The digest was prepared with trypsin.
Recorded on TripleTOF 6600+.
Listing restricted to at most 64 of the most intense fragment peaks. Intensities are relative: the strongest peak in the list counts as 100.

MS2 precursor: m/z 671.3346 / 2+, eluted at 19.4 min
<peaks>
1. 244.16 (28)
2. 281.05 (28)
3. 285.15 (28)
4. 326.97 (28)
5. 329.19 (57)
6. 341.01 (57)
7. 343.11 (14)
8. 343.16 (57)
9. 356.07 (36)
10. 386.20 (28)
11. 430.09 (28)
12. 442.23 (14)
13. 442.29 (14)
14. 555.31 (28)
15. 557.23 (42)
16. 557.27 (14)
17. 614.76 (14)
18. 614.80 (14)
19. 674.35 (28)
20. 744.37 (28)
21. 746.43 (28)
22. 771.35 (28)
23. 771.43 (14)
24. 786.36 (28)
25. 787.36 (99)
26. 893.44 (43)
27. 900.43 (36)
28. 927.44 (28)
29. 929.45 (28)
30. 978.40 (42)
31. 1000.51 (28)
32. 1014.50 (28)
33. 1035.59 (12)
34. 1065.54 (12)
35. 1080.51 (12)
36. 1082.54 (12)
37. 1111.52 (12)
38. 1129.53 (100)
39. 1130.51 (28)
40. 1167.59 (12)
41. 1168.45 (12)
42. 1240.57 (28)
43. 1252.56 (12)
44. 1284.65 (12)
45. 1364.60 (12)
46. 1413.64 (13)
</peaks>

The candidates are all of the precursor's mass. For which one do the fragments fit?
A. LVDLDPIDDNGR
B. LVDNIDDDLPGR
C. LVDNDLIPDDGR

Choose B, LVDNIDDDLPGR. Per candidate, the matched b and y ions number 4 for A, 8 for B and 5 for C.

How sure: 0.99
Fragment ions: 329.19 (y3), 442.29 (y4), 787.36 (y7), 900.43 (y8), 1014.50 (y9), 1129.53 (y10), 614.80 (y11++), 442.23 (b4), 555.31 (b5), 1111.52 (y10-H2O), 343.16 (internal DNI)